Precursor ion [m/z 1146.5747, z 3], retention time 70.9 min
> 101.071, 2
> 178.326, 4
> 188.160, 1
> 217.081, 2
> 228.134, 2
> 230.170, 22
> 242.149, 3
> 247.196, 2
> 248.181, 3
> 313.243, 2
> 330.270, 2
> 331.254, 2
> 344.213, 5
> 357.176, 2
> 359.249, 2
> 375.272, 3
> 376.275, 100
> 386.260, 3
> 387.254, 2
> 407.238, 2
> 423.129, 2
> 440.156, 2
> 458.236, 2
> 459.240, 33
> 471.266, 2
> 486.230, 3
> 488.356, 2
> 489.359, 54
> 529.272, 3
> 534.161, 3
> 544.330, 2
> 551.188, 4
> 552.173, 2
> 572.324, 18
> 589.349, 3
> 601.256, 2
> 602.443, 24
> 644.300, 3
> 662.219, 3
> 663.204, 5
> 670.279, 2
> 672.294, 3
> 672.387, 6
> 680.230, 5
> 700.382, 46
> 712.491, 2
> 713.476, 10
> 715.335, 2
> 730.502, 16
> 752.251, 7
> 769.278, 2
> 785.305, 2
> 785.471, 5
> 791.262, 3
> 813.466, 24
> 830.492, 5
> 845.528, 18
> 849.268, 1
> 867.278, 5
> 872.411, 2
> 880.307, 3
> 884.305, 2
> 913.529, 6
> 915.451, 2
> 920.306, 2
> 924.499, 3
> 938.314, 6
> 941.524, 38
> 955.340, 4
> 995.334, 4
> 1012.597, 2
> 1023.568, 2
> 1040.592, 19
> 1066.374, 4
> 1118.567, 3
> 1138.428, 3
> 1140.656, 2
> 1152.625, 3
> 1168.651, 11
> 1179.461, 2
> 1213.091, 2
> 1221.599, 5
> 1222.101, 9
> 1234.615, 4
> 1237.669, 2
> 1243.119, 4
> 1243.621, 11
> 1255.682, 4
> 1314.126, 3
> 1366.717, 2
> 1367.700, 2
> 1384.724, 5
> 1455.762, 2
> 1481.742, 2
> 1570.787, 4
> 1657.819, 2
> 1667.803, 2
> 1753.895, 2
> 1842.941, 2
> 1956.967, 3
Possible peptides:
1) [TMT6plex]-NDLQLQVQSEADSLADAEERC[Trioxidation]DQLIK[TMT6plex] (0.90)
Molecular formula: C136[13C]8H239N37[15N]2O55S
Calculated mass: 3436.7034 Da
Explained intensity: 78%
Bonds covered: 22 of 25
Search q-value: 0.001
Species: Mus musculus
Observed mass: 3436.702 Da
What each peak is:
  376.275 y1
  489.359 y2
  700.382 b4
  941.524 b6
  459.240 b2
  602.443 y3
  813.466 b5
  230.170 cleaved tag
  1040.592 b7
  572.324 b3
  845.528 y5
  730.502 y4
  1168.651 b8
  713.476 y4-NH3
  1222.101 b20++ isotope
  913.529 a6
  672.387 a4
  344.213 b1
  785.471 a5
  1384.724 b10
  1221.599 b20++
  551.188 internal RC[Trioxidation]DQ
  1570.787 b12
  1255.682 b9
  486.230 internal AEER
  1152.625 y7
  242.149 internal LQ
  924.499 b6-NH3
  1956.967 b16
  1657.819 b13
  1455.762 b11
  101.071 imm Q
  217.081 internal SE
  1237.669 b9-H2O
  1023.568 b7-NH3
  1213.091 b20-NH3++
  1012.597 a7
  712.491 y4-H2O
  1367.700 b10-NH3
  1481.742 y10
  552.173 internal ERC[Trioxidation]D
  544.330 a3
  1366.717 b10-H2O
  1140.656 a8
  228.134 internal QV
  357.176 internal DLQ
  1667.803 y12
  423.129 internal RC[Trioxidation]D
  359.249 y1-NH3

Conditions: The biological material was derived from Mus musculus. Sample conditions: strain: C57BL/6J; material: quadriceps muscle; extract: TiO2 phosphopeptide enrichment (acetyl-lysine flow-through); sex: female; mixed groups: young, aged, aged + Corylin, pooled reference. Cleavage enzyme: trypsin. The mass spectrometer was Orbitrap Fusion Lumos.